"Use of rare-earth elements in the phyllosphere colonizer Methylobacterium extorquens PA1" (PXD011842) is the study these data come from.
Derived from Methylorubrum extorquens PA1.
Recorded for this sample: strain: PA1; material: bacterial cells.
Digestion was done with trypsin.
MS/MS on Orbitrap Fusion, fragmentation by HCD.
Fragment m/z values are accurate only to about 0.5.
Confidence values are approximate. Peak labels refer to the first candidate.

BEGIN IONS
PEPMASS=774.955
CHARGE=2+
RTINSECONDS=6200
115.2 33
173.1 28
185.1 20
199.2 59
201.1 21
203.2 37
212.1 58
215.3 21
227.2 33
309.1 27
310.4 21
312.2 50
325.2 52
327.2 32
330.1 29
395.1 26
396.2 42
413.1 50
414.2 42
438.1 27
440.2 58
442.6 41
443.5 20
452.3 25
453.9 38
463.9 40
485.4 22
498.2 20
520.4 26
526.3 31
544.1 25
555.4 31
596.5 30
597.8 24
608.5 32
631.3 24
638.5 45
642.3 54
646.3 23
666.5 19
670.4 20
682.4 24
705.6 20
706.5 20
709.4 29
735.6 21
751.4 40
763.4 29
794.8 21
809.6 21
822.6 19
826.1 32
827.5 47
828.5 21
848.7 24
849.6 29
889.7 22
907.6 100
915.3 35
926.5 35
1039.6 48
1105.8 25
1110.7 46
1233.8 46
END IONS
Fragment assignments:
y2	203.2
y6	642.3
b2	185.1
b7	638.5
b8	751.4
b10	907.6
b12	1105.8
b13	1233.8
b10-H2O	889.7
Candidate: LAEAGPVLGVPTQLLA
Estimated probability: 99%
Elemental formula: C71H121N17O21
Calculated monoisotopic mass: 1547.8923 Da
Explained intensity: 18%
Backbone bonds with an ion: 7 of 15
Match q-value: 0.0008
Residues whose order the peaks leave open: L1-A2, E3-V7, G9-V10, P11-T12, L15-A16